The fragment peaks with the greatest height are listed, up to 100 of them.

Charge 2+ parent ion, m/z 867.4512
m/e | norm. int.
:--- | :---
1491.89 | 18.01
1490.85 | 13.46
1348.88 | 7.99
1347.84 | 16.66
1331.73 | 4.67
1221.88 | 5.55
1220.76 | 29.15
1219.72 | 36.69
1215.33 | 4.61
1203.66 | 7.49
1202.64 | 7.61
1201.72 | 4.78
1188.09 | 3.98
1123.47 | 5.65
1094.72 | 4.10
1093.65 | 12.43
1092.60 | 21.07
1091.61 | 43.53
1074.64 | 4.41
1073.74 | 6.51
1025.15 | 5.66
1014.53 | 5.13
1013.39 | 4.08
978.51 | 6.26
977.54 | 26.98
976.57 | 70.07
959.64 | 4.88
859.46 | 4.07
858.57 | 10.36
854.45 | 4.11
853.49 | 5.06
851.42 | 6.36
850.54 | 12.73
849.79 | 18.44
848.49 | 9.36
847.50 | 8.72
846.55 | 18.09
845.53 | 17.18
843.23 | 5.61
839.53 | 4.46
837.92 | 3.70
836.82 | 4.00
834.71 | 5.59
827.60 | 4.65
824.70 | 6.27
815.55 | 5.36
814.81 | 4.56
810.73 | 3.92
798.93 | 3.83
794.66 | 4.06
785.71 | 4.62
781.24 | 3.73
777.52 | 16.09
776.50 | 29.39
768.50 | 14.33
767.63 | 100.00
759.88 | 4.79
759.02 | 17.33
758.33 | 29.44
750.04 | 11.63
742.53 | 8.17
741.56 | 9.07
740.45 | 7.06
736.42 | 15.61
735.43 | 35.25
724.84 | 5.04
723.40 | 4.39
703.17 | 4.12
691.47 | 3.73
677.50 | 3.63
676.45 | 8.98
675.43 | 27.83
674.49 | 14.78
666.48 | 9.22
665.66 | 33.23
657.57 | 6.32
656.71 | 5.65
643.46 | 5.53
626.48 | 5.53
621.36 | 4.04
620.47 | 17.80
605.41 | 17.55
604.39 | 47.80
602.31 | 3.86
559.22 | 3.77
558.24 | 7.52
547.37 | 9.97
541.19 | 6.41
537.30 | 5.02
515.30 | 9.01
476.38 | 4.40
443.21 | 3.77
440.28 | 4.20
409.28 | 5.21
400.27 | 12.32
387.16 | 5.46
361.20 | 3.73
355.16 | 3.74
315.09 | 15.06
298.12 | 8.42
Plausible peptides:
- SLWQQDISTAGFRPK: 0.99
Calculated monoisotopic mass: 1732.8897 Da
Precursor mass error: -1.0 ppm
Matched intensity: 60%
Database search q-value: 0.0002
Neutral mass: 1732.888 Da
Peak annotations:
400.27	y3+
547.37	y4+
604.39	y5+
675.43	y6+
776.50	y7+
976.57	y9+
1091.61	y10+
1219.72	y11+
1347.84	y12+
674.49	y12++
767.63	y13++
387.16	b3+
515.30	b4+
643.46	b5+
758.33	b6+
1490.85	b13+
845.53	y8-H2O+
846.55	y8-NH3+
959.64	y9-NH3+
1201.72	y11-H2O+
1202.64	y11-NH3+
665.66	y12-H2O++
740.45	b6-H2O+
853.49	b7-H2O+
858.57	parent-H2O++
605.41	y5+ isotope
676.45	y6+ isotope
777.52	y7+ isotope
847.50	y8-NH3+ isotope
977.54	y9+ isotope
1092.60	y10+ isotope
1220.76	y11+ isotope
1348.88	y12+ isotope

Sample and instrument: Sample species: Trypanosoma brucei brucei TREU927. Conditions of this sample: strain: TREU927; material: affinity-purified mitoribosomal small subunit assembly intermediate. Digestion protease: trypsin. Spectra were acquired on LTQ Orbitrap Elite. MS2 resolution: low (0.5 m/z tolerance).